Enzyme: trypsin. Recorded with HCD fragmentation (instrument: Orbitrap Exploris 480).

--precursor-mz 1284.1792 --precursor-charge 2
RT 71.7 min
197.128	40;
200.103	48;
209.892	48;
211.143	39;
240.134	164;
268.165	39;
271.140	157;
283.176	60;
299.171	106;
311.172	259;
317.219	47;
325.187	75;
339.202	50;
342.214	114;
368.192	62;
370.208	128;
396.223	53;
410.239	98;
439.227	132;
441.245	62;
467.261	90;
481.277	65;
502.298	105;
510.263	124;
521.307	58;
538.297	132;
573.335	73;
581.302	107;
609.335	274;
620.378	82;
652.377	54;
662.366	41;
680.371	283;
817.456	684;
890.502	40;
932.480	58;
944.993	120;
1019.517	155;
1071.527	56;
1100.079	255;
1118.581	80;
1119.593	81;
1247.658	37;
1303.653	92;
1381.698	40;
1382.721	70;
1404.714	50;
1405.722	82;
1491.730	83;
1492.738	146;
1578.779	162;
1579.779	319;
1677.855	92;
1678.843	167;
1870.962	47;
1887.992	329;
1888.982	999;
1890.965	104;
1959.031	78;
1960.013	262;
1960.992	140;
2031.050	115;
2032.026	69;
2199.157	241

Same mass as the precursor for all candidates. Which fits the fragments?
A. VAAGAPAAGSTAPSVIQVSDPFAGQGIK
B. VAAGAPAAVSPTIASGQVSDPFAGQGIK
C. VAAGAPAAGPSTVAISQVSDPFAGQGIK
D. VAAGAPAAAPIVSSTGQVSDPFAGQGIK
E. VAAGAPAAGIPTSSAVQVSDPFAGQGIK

Choice D (VAAGAPAAAPIVSSTGQVSDPFAGQGIK). Matched b and y ions by option: 13 for A, 14 for B, 13 for C, 21 for D and 13 for E.

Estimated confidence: 0.99
Annotation:
817.456	y8
1887.992	y19
680.371	b9
609.335	b8
311.172	int. APAA
240.134	int. APA
1578.779	y16
271.140	int. AAGA
1019.517	y10
1492.738	y15 isotope
538.297	b7
370.208	b5
342.214	a5
299.171	b4
502.298	y5
1303.653	y13
1677.855	y17
467.261	b6
1491.730	y15
1405.722	y14 isotope
1119.593	y11 isotope
1118.581	y11
1959.031	y20
573.335	y6
932.480	y9
521.307	int. PAAAPI
652.377	a9
1404.714	y14
200.103	int. AAG
1870.962	y19-NH3
317.219	y3
662.366	b9-H2O
890.502	b11